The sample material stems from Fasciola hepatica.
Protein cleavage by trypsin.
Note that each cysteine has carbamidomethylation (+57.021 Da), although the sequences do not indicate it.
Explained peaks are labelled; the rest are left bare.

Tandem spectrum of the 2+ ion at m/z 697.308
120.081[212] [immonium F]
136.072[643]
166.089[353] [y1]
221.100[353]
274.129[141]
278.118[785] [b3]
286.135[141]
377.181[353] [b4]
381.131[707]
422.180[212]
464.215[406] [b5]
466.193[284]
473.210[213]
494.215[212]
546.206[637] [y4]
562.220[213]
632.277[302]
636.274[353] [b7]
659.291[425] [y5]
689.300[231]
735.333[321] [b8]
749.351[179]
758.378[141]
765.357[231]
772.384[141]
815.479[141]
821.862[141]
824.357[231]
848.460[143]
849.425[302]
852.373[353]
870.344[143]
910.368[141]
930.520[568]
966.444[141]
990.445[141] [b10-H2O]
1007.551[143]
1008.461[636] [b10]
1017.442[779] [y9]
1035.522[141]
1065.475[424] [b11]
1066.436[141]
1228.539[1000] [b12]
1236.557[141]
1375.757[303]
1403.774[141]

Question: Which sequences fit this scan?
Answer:
#1 GGYVSGDVLCGYF	99%